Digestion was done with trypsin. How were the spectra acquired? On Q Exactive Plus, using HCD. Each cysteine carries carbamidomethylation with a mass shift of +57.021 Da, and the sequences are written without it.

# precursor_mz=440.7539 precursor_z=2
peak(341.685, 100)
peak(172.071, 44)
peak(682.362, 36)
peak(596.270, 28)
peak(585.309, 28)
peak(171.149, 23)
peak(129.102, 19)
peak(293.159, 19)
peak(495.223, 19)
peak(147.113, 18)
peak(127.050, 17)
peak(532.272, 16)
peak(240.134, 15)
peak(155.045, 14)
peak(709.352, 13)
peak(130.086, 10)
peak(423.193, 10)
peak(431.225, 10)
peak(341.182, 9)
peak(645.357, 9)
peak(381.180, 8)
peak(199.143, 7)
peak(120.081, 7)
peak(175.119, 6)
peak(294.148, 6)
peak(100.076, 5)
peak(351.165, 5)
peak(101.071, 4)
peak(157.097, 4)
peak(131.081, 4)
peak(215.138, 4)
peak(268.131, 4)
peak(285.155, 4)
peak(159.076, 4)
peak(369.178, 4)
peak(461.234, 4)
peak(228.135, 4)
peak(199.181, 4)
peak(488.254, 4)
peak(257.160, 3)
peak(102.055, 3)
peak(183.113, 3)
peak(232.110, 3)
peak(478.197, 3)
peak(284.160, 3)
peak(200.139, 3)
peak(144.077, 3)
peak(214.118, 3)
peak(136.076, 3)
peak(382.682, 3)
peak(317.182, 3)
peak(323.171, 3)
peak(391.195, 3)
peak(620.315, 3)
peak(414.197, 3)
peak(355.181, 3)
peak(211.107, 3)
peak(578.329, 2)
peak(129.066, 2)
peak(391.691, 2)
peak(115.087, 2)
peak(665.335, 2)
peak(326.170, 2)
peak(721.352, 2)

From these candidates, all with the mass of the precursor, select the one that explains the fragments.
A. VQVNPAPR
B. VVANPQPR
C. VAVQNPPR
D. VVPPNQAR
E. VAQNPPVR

Option D.

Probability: 95%
Peak labels: 175.119: y1; 488.254: y4; 585.309: y5; 293.159: y5 2+; 682.362: y6; 341.685: y6 2+; 199.143: b2; 665.335: y6-NH3; 171.149: a2; 101.071: immonium Q